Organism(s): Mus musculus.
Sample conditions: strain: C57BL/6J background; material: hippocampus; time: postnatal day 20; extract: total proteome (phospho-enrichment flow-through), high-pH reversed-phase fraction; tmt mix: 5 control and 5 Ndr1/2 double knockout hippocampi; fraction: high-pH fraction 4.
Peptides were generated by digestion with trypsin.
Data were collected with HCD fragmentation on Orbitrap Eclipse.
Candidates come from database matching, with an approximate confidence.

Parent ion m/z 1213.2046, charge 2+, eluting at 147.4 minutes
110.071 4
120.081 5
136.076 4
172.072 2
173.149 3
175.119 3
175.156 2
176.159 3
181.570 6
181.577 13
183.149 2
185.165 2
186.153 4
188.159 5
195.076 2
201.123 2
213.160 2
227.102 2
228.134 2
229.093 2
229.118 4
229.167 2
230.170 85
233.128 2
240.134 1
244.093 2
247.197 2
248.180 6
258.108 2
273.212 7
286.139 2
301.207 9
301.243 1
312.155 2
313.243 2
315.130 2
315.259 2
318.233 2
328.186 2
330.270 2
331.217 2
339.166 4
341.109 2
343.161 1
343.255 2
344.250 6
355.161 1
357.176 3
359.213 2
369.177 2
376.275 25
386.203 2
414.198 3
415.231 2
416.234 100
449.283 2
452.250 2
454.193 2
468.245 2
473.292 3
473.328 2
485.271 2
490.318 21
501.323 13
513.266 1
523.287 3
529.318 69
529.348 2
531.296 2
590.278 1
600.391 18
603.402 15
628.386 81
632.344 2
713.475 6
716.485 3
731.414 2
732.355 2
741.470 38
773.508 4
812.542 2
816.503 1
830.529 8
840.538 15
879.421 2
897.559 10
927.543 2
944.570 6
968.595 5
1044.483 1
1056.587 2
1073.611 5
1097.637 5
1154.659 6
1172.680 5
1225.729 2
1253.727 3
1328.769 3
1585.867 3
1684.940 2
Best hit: [TMT6plex]-ADLVIVGAEGVVENGGIINK[TMT6plex], near certain
Molecular formula: C102[13C]8H187N25[15N]2O33
Monoisotopic mass: 2424.3994 Da
Precursor error: -1.9 ppm
Backbone bonds with an ion: 19 of 19
Residues the ladder does not order: none
Peak assignments: 416.234 b2; 230.170 whole tag; 628.386 b4; 529.318 b3; 741.470 b5; 376.275 y1; 490.318 y2; 600.391 a4; 603.402 y3; 840.538 b6; 501.323 a3; 897.559 b7; 301.207 b1; 830.529 y6; 273.212 a1; 944.570 y7; 713.475 a5; 1154.659 b10; 1172.680 y9; 1097.637 b9; 968.595 b8; 1073.611 y8; 229.118 internal DL; 773.508 y5; 473.292 y2-NH3; 716.485 y4; 1253.727 b11; 357.176 internal VGAE; 1328.769 y11; 1585.867 y14; 229.093 internal NGG; 185.165 internal LV-CO; 213.160 internal LV; 328.186 internal DLV; 927.543 y7-NH3; 201.123 internal DL-CO; 315.130 internal GAEG; 228.134 internal IN; 812.542 a6; 172.072 internal NG; 258.108 internal GAE; 1684.940 y15; 286.139 internal EGV; 244.093 internal EN; 1056.587 y8-NH3; 1225.729 a11; 343.161 internal VEN